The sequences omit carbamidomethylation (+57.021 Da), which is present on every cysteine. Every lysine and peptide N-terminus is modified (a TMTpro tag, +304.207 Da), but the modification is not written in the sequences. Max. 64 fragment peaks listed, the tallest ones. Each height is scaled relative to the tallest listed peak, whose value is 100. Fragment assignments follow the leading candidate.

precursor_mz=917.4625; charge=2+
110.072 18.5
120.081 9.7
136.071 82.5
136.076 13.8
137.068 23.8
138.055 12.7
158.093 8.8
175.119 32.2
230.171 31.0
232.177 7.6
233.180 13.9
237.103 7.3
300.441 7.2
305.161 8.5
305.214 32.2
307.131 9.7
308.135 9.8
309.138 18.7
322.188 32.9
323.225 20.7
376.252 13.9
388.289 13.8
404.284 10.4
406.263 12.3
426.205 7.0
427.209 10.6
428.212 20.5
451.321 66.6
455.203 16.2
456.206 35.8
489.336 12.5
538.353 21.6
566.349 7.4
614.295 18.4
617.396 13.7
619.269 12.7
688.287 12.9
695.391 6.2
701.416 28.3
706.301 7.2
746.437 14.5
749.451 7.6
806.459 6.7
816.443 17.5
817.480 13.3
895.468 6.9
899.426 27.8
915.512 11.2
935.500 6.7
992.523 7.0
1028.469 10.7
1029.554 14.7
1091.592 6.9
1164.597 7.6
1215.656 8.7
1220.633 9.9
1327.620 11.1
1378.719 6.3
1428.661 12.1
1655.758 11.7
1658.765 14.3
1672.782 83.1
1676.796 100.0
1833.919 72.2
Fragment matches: y1 +R = 175.119 | y2 +F = 322.188 | y4 +YE = 614.295 | y7 +GVE = 899.426 | y8 +E = 1028.469 | y11 +GLE = 1327.620 | y12 +T = 1428.661 | b1 +T = 406.263 | b5 = 806.459 | b6 +E = 935.500 | b7 +G = 992.523 | b8 +V = 1091.592 | b9 +E = 1220.633 | y1-NH3 = 158.093 | y2-NH3 = 305.161 | parent = 1833.919 | immonium F = 120.081 | immonium Y = 136.076 | tag ion = 305.214
Proposed sequence: TTGLEEGVEYEFR (99%)
Modifications: only the fixed ones
Molecular formula: C75[13C]7H125N17[15N]2O28
Monoisotopic mass: 1832.9117 Da
Precursor error: -0.7 ppm
Cleavages seen: 9 of 12
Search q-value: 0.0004
Protein: Titin (TTN, Q8WZ42)
Location: 23329-23341
Organism: Homo sapiens
Precursor neutral mass: 1832.910 Da
Order not fixed by the main ion series: G3-E5, Y10-E11

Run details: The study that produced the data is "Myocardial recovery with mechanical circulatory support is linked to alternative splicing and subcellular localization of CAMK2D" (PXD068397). Organism of origin: Homo sapiens. Cleaved with trypsin. Analysis was carried out on Q Exactive HF-X. Fragment peaks have been charge-reduced to 1+ wherever their charge could be determined.